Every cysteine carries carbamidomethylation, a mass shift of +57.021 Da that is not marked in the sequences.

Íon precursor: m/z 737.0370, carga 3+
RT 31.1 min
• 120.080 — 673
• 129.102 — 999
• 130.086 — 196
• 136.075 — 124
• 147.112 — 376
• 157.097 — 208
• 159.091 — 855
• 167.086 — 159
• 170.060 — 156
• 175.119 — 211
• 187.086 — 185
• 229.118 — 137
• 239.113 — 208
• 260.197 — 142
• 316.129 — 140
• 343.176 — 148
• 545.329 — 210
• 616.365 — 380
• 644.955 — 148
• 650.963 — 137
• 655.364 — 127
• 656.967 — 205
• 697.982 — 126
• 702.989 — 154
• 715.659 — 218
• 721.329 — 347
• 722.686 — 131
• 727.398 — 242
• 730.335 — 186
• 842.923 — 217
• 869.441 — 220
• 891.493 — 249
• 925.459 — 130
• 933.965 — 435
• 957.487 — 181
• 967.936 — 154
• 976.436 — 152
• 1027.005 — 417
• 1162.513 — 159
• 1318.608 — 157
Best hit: GVWEFRLEEGDFQAGDLIK (0.90)
Calculated monoisotopic mass: 2208.0851 Da
Mass error: +1.8 ppm
Matched intensity: 63%
Order not shown by the fragments: G1-V2, F5-D11, F12-Q13, G15-L17
Fragment annotation: 120.080 -> imm(F); 129.102 -> a2; 130.086 -> y1-NH3; 147.112 -> y1; 157.097 -> b2; 159.091 -> imm(W); 229.118 -> int DL; 260.197 -> y2; 316.129 -> int WE; 343.176 -> b3; 545.329 -> y5; 616.365 -> y6; 727.398 -> y7-NH3; 869.441 -> y15 2+; 891.493 -> y8; 925.459 -> y16-NH3 2+; 933.965 -> y16 2+; 1027.005 -> y17 2+; 1318.608 -> b11

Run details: The sample: material: biological traces on historical clothing; extract: SDS-PAGE single band, trypsin digest. For digestion, trypsin was used. Mass spectrometer used: Orbitrap Astral.